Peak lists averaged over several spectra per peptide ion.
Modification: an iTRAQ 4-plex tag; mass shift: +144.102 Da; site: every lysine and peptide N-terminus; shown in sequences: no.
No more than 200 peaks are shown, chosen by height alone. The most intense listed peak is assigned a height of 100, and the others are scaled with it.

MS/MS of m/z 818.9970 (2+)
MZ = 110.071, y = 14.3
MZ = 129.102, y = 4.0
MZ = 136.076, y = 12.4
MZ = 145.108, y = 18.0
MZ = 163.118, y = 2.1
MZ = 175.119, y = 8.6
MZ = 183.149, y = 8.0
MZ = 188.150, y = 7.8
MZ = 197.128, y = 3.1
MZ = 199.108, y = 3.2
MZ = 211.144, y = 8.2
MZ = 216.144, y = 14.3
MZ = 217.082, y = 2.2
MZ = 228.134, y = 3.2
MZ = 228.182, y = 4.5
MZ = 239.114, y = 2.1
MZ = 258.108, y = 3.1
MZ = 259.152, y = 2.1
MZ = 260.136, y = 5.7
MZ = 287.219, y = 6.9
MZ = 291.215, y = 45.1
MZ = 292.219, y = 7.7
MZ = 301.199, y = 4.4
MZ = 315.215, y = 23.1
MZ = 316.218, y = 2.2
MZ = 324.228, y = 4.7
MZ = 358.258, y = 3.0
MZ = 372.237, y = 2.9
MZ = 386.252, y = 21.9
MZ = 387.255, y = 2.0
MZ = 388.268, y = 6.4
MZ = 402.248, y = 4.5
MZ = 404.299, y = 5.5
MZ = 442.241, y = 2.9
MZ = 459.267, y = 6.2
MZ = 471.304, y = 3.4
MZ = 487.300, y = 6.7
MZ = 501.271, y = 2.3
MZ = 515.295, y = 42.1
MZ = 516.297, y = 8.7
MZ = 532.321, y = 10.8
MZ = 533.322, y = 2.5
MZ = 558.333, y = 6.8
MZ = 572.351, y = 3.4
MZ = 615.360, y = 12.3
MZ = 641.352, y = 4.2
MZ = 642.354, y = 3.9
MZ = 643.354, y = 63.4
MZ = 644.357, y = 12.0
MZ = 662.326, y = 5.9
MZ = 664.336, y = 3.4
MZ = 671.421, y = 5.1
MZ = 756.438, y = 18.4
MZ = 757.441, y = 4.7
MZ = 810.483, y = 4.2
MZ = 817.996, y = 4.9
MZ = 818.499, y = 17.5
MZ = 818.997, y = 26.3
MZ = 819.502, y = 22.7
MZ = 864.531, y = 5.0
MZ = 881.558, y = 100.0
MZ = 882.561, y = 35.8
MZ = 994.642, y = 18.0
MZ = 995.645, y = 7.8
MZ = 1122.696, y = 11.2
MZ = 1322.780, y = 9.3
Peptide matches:
1) AVAEQIPLLVQGVR	0.99
PTMs: only the fixed ones | Formula: C71[13C]3H129N20[15N]O20 | Intensity explained: 74%
Assigned peaks: y1 = 175.119; y4 = 459.267; y5 = 558.333; y6 = 671.421; y8 = 881.558; y9 = 994.642; y10 = 1122.696; y12 = 1322.780; b1 = 216.144; b2 = 315.215; b3 = 386.252; b4 = 515.295; b5 = 643.354; b6 = 756.438; y4-NH3 = 442.241; y8-NH3 = 864.531; a1 = 188.150; a2 = 287.219; a3 = 358.258; a4 = 487.300; a5 = 615.360; parent-NH3^2 = 810.483; parent^2 = 818.997; internal-IP-CO = 183.149; internal-IP = 211.144; internal-VQ = 228.134; internal-EQ = 258.108; internal-IPL = 324.228; whole tag = 145.108; b2+i = 316.218; b3+i = 387.255; b4+i = 516.297; b5+i = 644.357; b6+i = 757.441; parent^2+i = 819.502; y8+i = 882.561; y9+i = 995.645

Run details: The material is from Plasmodium falciparum. Precursor fragmentation: HCD.